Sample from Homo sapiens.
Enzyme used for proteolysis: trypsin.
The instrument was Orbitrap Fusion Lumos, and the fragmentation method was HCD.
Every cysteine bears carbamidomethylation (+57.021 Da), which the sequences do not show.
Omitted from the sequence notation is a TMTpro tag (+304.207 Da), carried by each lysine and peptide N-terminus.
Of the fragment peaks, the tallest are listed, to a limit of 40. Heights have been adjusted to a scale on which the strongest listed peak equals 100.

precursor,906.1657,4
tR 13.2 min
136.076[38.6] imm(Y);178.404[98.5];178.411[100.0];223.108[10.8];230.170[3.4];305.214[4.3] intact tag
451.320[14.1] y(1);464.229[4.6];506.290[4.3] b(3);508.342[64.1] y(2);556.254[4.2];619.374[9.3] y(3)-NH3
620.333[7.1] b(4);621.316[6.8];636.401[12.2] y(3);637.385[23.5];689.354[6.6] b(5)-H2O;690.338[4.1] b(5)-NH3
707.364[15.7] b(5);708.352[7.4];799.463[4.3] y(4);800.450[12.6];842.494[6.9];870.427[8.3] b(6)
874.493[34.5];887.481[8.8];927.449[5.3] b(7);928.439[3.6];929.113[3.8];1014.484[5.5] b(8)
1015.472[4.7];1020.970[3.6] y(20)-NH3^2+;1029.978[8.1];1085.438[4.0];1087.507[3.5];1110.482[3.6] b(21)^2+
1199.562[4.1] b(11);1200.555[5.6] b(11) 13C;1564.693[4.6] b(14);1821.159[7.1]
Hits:
1. SGGNSYGSGGASYN[+0.9840]PGSHGGYGGGSGGGSSYQGK (prob. 40%)
2. SGGNSYGSGGASYNPGSHGGYGGGSGGGSSYQ[+0.9840]GK (prob. 25%)
Observed mass: 3620.634 Da